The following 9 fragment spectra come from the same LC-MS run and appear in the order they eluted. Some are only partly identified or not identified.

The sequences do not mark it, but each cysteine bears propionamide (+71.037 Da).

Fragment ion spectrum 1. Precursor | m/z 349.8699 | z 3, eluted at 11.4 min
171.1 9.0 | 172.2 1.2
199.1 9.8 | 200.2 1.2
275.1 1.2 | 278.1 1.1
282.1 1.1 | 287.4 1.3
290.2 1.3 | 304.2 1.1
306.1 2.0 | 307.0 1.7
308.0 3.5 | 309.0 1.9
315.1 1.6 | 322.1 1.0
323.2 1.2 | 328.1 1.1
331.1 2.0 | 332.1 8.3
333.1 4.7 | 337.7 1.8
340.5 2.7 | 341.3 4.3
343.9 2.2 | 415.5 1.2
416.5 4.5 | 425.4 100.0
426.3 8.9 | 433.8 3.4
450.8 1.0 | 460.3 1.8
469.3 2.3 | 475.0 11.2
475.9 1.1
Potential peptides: not identified

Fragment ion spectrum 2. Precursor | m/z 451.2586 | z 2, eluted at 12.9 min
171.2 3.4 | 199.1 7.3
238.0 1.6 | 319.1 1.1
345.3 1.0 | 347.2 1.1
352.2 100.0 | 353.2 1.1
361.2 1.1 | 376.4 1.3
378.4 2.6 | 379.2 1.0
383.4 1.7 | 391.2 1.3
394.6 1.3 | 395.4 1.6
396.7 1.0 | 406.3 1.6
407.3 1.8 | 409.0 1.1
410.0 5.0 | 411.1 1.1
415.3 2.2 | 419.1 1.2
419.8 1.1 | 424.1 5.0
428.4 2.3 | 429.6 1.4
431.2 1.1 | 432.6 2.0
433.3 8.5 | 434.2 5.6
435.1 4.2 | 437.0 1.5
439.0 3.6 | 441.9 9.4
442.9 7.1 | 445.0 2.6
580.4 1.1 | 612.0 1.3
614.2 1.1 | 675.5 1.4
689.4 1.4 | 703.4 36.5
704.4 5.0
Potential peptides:
1. VVPVTSGSR | 40%
2. other | 60%
Matched peaks: y7 at 703.4, y7++ at 352.2, b2 at 199.1, a2 at 171.2, precursor-H2O++ at 441.9, y7 iso1 at 704.4

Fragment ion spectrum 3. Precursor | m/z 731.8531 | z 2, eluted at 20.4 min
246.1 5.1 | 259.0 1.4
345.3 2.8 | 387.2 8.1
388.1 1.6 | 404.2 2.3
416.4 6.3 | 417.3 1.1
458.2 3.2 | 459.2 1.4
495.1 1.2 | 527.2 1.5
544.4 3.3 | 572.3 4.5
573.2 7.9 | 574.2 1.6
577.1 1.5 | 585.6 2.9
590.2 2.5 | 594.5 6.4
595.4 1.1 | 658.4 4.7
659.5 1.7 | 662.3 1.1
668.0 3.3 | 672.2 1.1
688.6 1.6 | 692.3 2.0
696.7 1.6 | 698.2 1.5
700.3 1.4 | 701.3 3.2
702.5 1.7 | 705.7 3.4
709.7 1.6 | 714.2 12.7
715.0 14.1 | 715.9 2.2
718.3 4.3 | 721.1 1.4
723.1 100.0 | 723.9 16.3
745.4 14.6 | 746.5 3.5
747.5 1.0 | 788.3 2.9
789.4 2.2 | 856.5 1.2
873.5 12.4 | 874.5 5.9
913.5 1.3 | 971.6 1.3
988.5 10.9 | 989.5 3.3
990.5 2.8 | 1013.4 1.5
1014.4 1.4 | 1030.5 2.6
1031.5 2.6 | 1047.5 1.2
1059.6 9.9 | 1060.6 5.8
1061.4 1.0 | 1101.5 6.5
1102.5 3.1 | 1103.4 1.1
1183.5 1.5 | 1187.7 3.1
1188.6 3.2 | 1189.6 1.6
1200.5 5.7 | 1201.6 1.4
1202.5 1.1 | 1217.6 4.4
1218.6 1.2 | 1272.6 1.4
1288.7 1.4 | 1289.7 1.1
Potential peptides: unknown

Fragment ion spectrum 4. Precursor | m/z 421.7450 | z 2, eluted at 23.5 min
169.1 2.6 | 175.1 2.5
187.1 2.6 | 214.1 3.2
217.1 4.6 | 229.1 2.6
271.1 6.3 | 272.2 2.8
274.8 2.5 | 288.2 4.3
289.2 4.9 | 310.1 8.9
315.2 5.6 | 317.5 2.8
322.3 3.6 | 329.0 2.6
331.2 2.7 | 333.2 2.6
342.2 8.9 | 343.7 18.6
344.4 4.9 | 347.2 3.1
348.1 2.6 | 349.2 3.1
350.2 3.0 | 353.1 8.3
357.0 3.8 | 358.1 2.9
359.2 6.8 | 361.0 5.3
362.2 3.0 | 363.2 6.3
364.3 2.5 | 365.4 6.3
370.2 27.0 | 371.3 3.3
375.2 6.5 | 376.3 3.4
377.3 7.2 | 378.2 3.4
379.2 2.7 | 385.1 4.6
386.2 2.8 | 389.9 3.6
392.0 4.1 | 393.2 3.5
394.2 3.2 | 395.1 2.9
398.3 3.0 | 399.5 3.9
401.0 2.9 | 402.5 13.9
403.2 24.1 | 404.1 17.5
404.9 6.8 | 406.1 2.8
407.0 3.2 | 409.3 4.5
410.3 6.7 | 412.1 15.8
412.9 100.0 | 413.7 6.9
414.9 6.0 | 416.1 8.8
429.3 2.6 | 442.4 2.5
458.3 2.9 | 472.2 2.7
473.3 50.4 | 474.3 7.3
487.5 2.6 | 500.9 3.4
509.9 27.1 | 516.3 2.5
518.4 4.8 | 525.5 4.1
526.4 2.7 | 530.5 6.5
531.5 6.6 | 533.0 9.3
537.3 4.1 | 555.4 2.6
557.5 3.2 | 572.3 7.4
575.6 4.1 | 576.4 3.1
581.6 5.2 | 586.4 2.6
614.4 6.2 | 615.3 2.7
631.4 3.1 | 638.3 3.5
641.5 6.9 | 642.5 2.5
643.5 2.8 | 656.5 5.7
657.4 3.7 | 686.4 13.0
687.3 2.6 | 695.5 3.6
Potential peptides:
1. GVNVGGALR | 99%
Theoretical neutral mass: 841.4770 Da
Mass error: -1.8 ppm
Matched peaks: y1 at 175.1, y2 at 288.2, y3 at 359.2, y4 at 416.1, y5 at 473.3, y6 at 572.3, y7 at 686.4, y7++ at 343.7, b4 at 370.2, b4-NH3 at 353.1, y3-NH3 or a4 at 342.2, precursor-H2O++ at 412.9, b4 iso1 at 371.3, y5 iso1 at 474.3, y7 iso1 at 687.3

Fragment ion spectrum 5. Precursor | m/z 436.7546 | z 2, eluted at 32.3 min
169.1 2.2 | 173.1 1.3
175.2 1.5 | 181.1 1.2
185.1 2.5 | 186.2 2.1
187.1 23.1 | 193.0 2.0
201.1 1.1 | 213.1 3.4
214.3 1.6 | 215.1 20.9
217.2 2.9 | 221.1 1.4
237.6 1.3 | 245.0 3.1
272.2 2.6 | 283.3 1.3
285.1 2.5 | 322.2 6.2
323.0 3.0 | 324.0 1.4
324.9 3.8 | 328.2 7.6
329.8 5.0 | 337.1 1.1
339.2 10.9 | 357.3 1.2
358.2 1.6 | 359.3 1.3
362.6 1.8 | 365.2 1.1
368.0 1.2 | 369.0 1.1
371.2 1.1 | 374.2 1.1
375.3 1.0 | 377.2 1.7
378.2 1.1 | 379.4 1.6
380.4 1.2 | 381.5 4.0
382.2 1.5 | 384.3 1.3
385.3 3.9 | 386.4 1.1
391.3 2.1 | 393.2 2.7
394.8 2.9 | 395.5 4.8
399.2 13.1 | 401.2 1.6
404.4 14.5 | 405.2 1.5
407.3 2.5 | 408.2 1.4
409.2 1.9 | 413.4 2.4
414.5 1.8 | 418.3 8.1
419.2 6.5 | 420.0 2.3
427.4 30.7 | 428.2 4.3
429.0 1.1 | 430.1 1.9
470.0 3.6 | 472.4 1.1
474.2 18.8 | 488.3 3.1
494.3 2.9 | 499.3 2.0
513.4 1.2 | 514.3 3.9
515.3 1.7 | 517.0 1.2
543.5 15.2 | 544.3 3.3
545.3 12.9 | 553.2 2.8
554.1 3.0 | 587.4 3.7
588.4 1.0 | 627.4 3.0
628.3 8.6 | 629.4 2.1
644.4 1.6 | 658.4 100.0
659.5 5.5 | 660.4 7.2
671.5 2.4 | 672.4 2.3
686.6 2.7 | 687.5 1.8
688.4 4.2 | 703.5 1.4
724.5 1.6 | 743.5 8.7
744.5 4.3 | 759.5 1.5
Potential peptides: unknown

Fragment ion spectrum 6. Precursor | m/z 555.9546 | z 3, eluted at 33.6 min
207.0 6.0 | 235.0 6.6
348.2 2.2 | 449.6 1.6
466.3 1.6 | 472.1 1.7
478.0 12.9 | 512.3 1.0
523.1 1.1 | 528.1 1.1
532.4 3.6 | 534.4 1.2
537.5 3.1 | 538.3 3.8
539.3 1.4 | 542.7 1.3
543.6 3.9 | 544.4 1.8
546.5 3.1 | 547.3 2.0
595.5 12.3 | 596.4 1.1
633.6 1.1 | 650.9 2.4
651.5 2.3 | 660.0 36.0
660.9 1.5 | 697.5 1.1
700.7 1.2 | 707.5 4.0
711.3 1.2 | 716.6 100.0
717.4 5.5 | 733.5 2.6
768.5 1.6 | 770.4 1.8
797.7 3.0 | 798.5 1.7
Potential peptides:
1. AYIESGTYHTSPLVK | 90%
Theoretical neutral mass: 1664.8410 Da
Mass error: +0.6 ppm
Matched peaks: y11++ at 595.5, y12++ at 660.0, y13++ at 716.6, y13+++ at 478.0, y14+++ at 532.4, b2 at 235.0, b3 at 348.2, y12-H2O++ at 650.9, y13-H2O++ at 707.5, a2 at 207.0

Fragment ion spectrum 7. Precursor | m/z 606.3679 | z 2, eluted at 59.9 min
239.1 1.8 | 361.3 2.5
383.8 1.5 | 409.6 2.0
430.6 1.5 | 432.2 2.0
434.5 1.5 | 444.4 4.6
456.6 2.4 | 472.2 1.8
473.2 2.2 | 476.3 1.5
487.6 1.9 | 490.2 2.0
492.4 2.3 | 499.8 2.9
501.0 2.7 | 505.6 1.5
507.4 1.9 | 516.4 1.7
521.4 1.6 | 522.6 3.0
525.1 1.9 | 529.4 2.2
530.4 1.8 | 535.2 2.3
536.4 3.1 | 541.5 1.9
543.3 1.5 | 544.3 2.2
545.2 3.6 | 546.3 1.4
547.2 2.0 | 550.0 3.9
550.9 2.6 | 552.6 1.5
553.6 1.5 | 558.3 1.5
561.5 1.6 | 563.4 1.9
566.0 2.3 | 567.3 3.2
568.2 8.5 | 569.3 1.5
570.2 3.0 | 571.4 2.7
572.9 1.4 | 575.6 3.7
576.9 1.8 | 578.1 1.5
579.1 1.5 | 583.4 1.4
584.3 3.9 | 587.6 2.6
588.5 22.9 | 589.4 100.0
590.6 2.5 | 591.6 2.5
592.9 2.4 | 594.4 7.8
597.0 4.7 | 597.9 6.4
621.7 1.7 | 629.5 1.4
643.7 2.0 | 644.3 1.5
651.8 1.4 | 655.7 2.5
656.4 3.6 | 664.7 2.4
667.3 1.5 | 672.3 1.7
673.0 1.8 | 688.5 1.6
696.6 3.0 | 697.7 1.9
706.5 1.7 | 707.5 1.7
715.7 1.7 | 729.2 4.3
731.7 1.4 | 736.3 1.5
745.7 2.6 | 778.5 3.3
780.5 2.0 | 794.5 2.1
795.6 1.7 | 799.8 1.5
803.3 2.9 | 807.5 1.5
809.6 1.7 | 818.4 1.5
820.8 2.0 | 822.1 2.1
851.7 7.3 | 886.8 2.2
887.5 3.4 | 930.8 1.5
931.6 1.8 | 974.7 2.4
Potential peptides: none found

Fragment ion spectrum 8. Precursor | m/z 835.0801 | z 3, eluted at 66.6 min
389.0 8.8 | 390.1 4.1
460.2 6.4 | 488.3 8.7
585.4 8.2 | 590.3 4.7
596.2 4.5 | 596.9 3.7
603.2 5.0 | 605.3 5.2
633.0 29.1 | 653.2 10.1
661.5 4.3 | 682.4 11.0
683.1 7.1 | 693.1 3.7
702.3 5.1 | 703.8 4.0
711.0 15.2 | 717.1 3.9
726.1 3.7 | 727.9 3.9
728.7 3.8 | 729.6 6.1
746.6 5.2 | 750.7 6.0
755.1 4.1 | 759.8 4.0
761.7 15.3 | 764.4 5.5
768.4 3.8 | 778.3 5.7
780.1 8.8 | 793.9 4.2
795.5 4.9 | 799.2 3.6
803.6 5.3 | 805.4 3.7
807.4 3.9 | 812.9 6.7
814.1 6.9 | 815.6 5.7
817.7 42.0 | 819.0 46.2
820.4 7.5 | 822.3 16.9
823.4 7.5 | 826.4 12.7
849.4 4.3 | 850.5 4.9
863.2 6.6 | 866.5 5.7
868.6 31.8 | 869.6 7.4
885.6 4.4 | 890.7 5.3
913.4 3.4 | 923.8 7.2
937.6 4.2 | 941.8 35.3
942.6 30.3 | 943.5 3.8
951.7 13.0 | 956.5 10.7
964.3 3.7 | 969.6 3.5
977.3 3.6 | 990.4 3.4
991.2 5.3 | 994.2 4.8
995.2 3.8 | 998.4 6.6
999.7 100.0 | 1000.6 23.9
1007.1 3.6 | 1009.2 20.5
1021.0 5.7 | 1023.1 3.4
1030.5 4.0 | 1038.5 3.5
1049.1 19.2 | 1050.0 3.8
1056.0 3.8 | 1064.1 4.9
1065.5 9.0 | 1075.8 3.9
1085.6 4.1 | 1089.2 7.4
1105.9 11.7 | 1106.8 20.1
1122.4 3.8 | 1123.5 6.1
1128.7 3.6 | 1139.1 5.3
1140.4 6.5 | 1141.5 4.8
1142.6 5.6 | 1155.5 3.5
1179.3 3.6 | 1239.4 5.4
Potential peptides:
1. EYNVDFVDTGVPHAVIEVSDVAK | 99%
Theoretical neutral mass: 2502.2278 Da
Mass error: -3.7 ppm
Matched peaks: y10 at 1030.5, y12++ at 633.0, y13++ at 682.4, y14++ at 711.0, y15++ at 761.7, y16++ at 819.0, y17++ at 868.6, y18++ at 941.8, y19++ at 999.7, y20++ at 1049.1, y21++ at 1105.9, b6 at 768.4, b10 at 1140.4, b15++ at 822.3, b3-H2O at 389.0, b4-H2O at 488.3, b9-H2O at 1065.5, b10 iso1 at 1141.5

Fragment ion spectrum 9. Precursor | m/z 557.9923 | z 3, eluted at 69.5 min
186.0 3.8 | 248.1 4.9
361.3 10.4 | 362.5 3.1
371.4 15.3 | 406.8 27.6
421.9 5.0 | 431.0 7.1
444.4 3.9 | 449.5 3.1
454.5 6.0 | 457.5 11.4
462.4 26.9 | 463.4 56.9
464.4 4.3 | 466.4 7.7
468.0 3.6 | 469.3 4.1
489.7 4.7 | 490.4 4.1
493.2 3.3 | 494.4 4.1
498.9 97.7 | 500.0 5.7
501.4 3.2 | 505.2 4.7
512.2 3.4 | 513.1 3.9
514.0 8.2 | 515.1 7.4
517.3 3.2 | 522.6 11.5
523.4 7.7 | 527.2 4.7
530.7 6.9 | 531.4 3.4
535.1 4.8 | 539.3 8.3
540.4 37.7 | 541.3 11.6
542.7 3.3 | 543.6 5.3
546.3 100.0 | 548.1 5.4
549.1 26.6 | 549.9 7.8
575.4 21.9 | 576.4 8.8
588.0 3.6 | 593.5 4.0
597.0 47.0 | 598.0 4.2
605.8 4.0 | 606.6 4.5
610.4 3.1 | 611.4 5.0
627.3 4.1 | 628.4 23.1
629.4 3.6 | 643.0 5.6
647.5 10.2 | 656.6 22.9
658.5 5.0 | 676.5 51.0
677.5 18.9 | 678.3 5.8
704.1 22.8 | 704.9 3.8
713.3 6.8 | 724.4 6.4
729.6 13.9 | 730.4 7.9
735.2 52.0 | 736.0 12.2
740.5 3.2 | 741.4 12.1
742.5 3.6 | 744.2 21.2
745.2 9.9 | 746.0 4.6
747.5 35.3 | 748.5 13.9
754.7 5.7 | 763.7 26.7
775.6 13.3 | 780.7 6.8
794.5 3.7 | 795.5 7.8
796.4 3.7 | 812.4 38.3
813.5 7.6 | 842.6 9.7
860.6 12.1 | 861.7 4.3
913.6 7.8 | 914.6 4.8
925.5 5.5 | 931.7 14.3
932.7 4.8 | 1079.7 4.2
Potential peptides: no reliable match

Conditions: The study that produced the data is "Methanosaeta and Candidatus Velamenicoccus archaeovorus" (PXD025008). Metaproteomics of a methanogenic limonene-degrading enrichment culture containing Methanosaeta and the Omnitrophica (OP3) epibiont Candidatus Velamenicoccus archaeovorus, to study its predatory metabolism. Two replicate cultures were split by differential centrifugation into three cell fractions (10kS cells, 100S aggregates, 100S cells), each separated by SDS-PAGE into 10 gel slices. Sample conditions: run type: fraction series; organism: Methanosaeta and Candidatus Velamenicoccus archaeovorus (enrichment culture); material: cells; medium: methanogenic medium with limonene as carbon source; fraction: gel slice 01. Proteins were subjected to digestion with trypsin. Note that the data were acquired on LTQ Orbitrap Velos with CID fragmentation. Fragment tolerance: 0.5 m/z.